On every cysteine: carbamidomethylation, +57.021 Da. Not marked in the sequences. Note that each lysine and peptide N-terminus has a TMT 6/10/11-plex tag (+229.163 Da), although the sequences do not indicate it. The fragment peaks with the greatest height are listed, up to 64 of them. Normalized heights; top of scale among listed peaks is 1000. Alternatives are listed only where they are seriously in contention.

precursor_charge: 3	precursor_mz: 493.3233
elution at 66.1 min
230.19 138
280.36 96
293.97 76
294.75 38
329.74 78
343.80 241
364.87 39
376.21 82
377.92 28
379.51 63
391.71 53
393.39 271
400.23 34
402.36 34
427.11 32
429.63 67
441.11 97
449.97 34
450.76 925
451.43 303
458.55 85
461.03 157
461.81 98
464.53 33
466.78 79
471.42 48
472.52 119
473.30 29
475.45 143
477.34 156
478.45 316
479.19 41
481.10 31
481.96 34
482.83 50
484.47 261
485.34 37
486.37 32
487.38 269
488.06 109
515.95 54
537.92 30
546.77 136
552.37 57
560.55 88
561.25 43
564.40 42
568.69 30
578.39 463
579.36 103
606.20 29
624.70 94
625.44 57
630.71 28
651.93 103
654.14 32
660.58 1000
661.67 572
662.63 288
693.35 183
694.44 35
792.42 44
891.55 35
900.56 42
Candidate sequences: {"KVVDTTK": 0.99}
PTMs: only the fixed ones | Formula: C58[13C]12H123N12[15N]3O18 | Calculated mass: 1476.9484 Da | Precursor mass error: -0.2 ppm | Share of listed intensity explained: 34% | Backbone bonds with an ion: 6 of 6 | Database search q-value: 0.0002 | Protein: Treacle protein (TCOF1, Q13428) | Taxon: Homo sapiens | Measured neutral mass: 1476.948 Da
Ion assignments: 450.76 is b4^2+, 578.39 is y3, 393.39 is b3^2+, 487.38 is p-H2O^3+, 343.80 is b2^2+, 693.35 is y4, 477.34 is y2, 579.36 is y3 M+1, 376.21 is y1, 792.42 is y5, 900.56 is b4, 891.55 is y6, 694.44 is y4 M+1

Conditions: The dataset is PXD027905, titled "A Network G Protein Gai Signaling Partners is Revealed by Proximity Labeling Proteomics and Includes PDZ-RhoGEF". Sample organism: Homo sapiens. Digestion: trypsin. Mass spectrometer: Orbitrap Fusion. Fragmentation method: CID. Fragment masses are of low resolution, good to about 0.5 m/z.